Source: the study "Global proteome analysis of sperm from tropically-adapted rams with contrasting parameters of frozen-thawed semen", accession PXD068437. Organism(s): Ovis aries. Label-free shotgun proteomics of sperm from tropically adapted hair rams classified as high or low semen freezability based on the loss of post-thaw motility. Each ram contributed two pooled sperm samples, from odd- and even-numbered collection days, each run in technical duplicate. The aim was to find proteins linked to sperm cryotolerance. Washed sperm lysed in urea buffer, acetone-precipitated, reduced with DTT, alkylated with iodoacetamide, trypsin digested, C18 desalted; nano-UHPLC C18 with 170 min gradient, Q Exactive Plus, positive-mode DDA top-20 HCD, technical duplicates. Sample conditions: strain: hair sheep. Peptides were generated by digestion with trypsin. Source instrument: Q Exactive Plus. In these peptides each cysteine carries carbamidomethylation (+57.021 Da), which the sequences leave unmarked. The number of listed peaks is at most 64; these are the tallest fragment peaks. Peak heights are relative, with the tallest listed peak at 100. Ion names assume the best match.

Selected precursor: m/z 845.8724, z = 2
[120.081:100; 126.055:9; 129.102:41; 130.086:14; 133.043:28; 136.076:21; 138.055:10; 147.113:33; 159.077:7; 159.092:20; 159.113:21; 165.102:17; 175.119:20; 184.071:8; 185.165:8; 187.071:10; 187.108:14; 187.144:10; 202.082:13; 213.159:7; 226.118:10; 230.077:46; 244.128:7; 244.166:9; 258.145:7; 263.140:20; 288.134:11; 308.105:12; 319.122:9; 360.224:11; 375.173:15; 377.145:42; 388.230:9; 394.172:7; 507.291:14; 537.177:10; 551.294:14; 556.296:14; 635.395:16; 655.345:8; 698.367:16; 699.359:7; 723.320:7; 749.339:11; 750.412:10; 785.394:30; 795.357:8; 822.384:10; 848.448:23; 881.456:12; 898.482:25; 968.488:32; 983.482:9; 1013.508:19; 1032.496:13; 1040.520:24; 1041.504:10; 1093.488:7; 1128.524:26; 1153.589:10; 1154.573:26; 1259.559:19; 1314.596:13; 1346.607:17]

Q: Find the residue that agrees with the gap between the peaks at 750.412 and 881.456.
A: The gap comes to 131.044. The residue that fits is methionine (M), residue mass 131.040.

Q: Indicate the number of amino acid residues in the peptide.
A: Residues: 13.

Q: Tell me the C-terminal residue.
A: K = lysine.

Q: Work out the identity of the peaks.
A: 147.113 = y(1); 360.224 = y(3); 507.291 = y(4); 750.412 = y(6); 881.456 = y(7); 968.488 = y(8); 1154.573 = y(9); 1314.596 = y(10); 230.077 = b(2); 377.145 = b(3); 537.177 = b(4); 129.102 = y(1)-H2O; 130.086 = y(1)-NH3; 202.082 = a(2); 120.081 = imm(F); 133.043 = imm(C(cam)); 159.092 = imm(W)

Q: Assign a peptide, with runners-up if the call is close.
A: NDFCWSMDKFNVK, secure

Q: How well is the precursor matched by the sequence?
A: Calculation gives m/z 845.8713, hence an error of +1.4 ppm.

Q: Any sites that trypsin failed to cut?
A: 1 altogether: after K9.

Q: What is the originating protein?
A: Uncharacterized protein (LOC101115734, A0AC11CWQ1), residues 627 to 639 (not unique: other genes encoding it, 1).

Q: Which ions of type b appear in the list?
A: b2, b3 and b4.